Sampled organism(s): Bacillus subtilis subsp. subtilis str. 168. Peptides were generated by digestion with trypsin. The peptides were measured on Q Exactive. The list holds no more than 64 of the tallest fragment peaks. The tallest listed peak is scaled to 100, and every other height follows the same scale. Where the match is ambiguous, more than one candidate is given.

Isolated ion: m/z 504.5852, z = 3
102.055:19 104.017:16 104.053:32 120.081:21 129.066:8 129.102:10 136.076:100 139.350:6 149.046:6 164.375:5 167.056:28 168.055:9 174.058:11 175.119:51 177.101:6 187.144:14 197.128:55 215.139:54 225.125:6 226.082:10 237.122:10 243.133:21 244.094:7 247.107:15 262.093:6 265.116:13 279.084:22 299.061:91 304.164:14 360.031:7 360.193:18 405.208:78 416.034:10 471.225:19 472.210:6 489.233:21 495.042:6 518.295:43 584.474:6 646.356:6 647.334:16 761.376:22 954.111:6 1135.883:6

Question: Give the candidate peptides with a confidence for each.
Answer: EIYTLMNELTER
Est. probability: 99%

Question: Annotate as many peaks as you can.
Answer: 102.055 a1, 104.053 Imm-M, 136.076 Imm-Y, 175.119 y1, 215.139 a2, 225.125 b2-H2O, 226.082 internal NE-H2O, 237.122 internal YT-CO, 243.133 b2, 244.094 internal NE, 247.107 internal YT-H2O, 265.116 internal YT, 304.164 y2, 405.208 y3, 489.233 b4-H2O, 518.295 y4, 647.334 y5, 761.376 y6

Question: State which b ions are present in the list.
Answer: b2.

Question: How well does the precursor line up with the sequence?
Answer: 0.0 ppm, based on a calculated m/z of 504.5852.

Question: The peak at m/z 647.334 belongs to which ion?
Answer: For m/z 647.334, the assignment is y5: the last 5 residues (ELTER), charge 1+.

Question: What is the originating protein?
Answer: Ribose import ATP-binding protein RbsA (rbsA, P36947), residues 431 to 442.